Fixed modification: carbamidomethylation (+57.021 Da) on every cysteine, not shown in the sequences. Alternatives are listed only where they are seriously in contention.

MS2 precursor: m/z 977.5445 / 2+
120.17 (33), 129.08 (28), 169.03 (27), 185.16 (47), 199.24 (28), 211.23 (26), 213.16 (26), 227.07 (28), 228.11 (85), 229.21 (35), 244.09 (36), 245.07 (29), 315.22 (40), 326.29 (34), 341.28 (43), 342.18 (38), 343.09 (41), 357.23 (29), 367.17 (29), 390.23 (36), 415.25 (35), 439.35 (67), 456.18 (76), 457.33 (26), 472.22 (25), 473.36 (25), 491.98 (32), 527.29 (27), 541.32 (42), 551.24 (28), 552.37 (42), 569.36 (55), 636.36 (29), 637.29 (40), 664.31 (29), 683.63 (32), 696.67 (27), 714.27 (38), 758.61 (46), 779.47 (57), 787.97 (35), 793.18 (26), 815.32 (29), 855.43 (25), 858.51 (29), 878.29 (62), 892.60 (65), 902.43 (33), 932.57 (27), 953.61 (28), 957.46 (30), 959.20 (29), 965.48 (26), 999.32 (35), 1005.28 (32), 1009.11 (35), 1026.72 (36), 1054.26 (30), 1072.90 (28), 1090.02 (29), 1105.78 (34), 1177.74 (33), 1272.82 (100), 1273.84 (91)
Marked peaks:
892.60: y7
1005.28: y8
1272.82: y11
228.11: b2
341.28: b3
456.18: b4
569.36: b5
779.47: b7
129.08: y1-H2O
211.23: b2-NH3
551.24: b5-H2O
552.37: b5-NH3
664.31: b6-H2O
932.57: b9-NH3
120.17: F immonium
457.33: b4 iso1
1273.84: y11 iso1
Putative peptide: INIDIIPGILPVCNFQK
Estimated confidence: 0.99
Precursor error: -0.7 ppm; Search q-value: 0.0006; From protein: 5,10-methylenetetrahydrofolate reductase (metF, P57154)

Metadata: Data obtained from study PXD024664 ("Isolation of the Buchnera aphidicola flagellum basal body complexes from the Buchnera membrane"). Organism of origin: Buchnera aphidicola str. APS (Acyrthosiphon pisum). Tests a procedure to isolate flagellum basal body complexes from the membrane of the aphid endosymbiont Buchnera aphidicola. Samples were taken at five successive purification steps (lysate, pH 10, first spin, third spin, final pellet) and analysed by proteomics to follow the enrichment of flagellum-related proteins. Conditions of this sample: strain: APS (symbiont of Acyrthosiphon pisum); material: Buchnera cells isolated from pea aphids; host: Acyrthosiphon pisum line LSR1, 4th instar. The protein sample was treated with trypsin for digestion. Which instrument? Orbitrap Fusion. Fragments were measured at unit resolution, so match them within 0.5 m/z.